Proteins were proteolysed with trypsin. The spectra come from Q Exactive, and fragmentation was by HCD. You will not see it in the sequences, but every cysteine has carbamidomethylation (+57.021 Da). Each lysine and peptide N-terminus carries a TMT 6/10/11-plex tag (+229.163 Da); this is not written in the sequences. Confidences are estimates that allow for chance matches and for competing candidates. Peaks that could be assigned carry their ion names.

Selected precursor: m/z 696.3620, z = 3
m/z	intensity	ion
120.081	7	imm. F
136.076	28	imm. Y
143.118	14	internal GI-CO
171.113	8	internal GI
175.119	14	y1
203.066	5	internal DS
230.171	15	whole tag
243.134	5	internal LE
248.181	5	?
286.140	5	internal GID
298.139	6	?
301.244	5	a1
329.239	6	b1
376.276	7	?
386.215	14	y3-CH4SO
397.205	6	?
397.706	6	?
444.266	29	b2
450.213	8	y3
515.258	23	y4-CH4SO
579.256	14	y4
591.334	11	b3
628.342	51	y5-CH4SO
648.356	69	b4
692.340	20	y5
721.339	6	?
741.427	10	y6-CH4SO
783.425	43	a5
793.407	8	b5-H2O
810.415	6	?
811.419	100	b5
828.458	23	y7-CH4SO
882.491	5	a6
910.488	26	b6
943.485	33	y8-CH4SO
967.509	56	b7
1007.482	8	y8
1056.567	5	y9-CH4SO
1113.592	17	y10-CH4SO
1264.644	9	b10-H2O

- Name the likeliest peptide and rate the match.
  VDFGYVGIDSILEQM(ox)R
Conf.: very high

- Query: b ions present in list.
  b1, b2, b3, b4, b5, b6 and b7.

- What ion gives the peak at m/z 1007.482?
  That peak, m/z 1007.482, is y8: the last 8 residues (DSILEQMR), charge 1+.

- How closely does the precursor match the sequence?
  With a calculated m/z of 696.3609, the error comes to +1.6 ppm.